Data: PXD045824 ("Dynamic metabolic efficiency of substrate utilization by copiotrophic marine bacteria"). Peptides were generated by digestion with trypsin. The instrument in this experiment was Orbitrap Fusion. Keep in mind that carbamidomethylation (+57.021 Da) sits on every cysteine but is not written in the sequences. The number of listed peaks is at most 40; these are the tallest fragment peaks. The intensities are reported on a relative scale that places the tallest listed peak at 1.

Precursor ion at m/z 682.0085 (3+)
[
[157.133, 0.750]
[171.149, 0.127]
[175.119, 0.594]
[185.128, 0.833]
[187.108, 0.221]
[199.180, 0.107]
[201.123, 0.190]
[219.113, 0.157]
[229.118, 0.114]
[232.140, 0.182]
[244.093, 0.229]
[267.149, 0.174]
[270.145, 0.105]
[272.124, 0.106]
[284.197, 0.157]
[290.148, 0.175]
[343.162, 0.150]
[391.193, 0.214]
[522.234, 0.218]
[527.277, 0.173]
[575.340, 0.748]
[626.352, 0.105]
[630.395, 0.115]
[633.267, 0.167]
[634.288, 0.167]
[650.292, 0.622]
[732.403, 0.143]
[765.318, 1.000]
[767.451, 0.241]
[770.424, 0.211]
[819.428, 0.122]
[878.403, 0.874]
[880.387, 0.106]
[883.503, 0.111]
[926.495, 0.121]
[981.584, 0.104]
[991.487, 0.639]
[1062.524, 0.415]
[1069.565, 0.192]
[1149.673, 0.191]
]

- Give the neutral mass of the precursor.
  Computed: 2043.004 Da. Method: (m/z − 1.00728) × 3.

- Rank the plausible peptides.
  {"ALVGDAVNNQALIDQMTDR": "99%"}

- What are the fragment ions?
  157.133	a2
175.119	y1
185.128	b2
201.123	internal ID-CO
229.118	internal ID
244.093	internal DQ
272.124	internal VGD
284.197	b3
290.148	y2
343.162	internal VGDA
391.193	y3
522.234	y4
527.277	b6
626.352	b7
633.267	y5-NH3
650.292	y5
765.318	y6
878.403	y7
991.487	y8
1062.524	y9

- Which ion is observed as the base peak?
  The signal at m/z 765.318 is annotated y6: the last 6 residues (DQMTDR), charge 1+.

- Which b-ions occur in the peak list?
  b2, b3, b6 and b7.

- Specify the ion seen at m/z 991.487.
  The peak at m/z 991.487 is the ion y8, which here means the last 8 residues (LIDQMTDR), charge 1+.

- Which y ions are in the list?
  y1, y2, y3, y4, y5, y6, y7, y8 and y9.